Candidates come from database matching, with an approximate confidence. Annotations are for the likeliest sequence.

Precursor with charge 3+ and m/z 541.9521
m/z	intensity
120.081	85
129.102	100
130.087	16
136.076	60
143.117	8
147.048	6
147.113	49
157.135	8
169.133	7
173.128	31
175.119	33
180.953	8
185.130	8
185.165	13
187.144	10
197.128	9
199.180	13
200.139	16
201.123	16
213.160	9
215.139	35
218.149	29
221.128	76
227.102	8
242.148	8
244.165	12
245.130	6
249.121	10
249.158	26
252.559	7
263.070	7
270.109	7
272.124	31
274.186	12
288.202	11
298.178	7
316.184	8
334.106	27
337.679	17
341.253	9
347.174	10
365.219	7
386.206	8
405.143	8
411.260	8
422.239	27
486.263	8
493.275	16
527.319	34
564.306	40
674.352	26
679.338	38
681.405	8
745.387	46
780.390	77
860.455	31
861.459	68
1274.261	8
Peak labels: 147.113: y1 +K, 218.149: y2 +A, 365.219: y3 +F, 422.239: y4 +G, 493.275: y5 +A, 564.306: y6 +A, 679.338: y7 +D, 780.390: y8 +T, 341.253: b3 +KVL, 527.319: b5 +AD, 674.352: b6 +M(+15.99), 337.679: b6(2+), 745.387: b7 +A, 129.102: y1-H2O, 130.087: y1-NH3, 200.139: y2-H2O, 201.123: y2-NH3, 157.135: int. LA-CO, 185.130: int. LA, 185.165: int. VL-CO, 213.160: int. VL, 263.070: int. DM(+15.99), 334.106: int. ADM(+15.99), 405.143: int. ADM(+15.99)A, 120.081: F immonium
Potential peptides: {"KVLADM(+15.99)AVTDAAGFAK": "99%"}
Elemental formula: C71H118N18O23S
Theoretical neutral mass: 1622.8338 Da
Error: +0.4 ppm
Share of listed intensity explained: 55%
Residues the ladder does not order: K1-L3, A4-D5

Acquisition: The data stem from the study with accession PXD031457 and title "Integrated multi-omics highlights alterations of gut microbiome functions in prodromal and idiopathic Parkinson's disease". Digestion of the proteins employed trypsin. Note that the instrument was Q Exactive HF.